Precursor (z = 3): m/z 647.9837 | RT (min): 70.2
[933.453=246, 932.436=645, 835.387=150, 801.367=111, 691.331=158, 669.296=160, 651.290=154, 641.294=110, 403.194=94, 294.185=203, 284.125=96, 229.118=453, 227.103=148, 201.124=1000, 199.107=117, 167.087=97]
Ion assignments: y2 +FK (294.185); y6 (691.331); y8 +GS (835.387); y9 +P (932.436); b2 +DL (229.118); a2 (201.124); internal PEGFTH (669.296)
Best match: DLLPEGFTHPGSPNGEFK [0.90]
Intensity explained: 70%
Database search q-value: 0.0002
Source protein: Isoleucine--tRNA ligase (ileS, Q04JB0)
Observed mass: 1940.929 Da
Order not shown by the fragments: D1-L2, L3-H9, G11-S12, P13-E16, F17-K18

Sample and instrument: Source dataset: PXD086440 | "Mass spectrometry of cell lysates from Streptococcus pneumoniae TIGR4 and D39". Species listed for the study: Streptococcus pneumoniae TIGR4 and Streptococcus pneumoniae D39. Recorded for this sample: strain: TIGR4; genotype: wild type; material: cell lysate; extract: size-exclusion fractions 4-5, >10 kDa, SDS-PAGE band. The digestion used trypsin. Spectrometer: Q Exactive HF.